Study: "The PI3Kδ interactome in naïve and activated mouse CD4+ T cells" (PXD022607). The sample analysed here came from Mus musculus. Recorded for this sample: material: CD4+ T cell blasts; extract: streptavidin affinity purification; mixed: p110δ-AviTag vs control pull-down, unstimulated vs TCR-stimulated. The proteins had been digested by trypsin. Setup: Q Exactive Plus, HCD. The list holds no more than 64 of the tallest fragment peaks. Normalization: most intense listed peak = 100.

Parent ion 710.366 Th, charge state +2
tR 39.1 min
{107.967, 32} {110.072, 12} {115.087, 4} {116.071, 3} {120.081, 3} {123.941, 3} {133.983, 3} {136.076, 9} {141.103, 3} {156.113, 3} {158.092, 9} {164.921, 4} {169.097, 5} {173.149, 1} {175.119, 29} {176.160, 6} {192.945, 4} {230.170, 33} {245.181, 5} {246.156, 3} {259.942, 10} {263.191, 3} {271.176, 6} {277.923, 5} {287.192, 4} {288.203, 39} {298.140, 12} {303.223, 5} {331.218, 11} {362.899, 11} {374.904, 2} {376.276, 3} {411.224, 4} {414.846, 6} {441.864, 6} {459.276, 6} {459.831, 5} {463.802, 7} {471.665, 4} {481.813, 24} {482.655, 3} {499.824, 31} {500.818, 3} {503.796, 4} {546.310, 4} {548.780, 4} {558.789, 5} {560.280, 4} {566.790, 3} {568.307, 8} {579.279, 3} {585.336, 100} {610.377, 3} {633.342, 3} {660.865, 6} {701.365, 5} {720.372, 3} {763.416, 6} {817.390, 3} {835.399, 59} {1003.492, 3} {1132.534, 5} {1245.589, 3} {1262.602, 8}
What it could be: {"[TMT6plex]-TQSSSN[Deamidated]PAELR": "99%"}
PTMs: a TMT 6/10/11-plex tag on the N-terminus and deamidation on N6
Matched intensity: 57%
Protein's organism: Mus musculus
Residues the ladder does not order: P7-A8
Explained peaks:
{107.967, 32} [unassigned] {110.072, 12} [unassigned] {115.087, 4} [unassigned] {116.071, 3} [unassigned] {120.081, 3} [unassigned] {123.941, 3} [unassigned] {133.983, 3} [unassigned] {136.076, 9} [unassigned] {141.103, 3} [internal PA-CO] {156.113, 3} [unassigned] {158.092, 9} [y1-NH3] {164.921, 4} [unassigned] {169.097, 5} [internal PA] {173.149, 1} [unassigned] {175.119, 29} [y1] {176.160, 6} [unassigned] {192.945, 4} [unassigned] {230.170, 33} [intact tag] {245.181, 5} [unassigned] {246.156, 3} [unassigned] {259.942, 10} [unassigned] {263.191, 3} [unassigned] {271.176, 6} [y2-NH3] {277.923, 5} [unassigned] {287.192, 4} [unassigned] {288.203, 39} [y2] {298.140, 12} [internal PAE] {303.223, 5} [a1] {331.218, 11} [b1] {362.899, 11} [unassigned] {374.904, 2} [unassigned] {376.276, 3} [unassigned] {411.224, 4} [internal PAEL] {414.846, 6} [unassigned] {441.864, 6} [unassigned] {459.276, 6} [b2] {459.831, 5} [unassigned] {463.802, 7} [unassigned] {471.665, 4} [unassigned] {481.813, 24} [unassigned] {482.655, 3} [unassigned] {499.824, 31} [unassigned] {500.818, 3} [unassigned] {503.796, 4} [unassigned] {546.310, 4} [b3] {548.780, 4} [unassigned] {558.789, 5} [unassigned] {560.280, 4} [unassigned] {566.790, 3} [unassigned] {568.307, 8} [y5-NH3] {579.279, 3} [unassigned] {585.336, 100} [y5] {610.377, 3} [unassigned] {633.342, 3} [b4] {660.865, 6} [unassigned] {701.365, 5} [precursor-H2O 2+] {720.372, 3} [b5] {763.416, 6} [unassigned] {817.390, 3} [b6-H2O] {835.399, 59} [b6] {1003.492, 3} [b8] {1132.534, 5} [b9] {1245.589, 3} [unassigned] {1262.602, 8} [unassigned]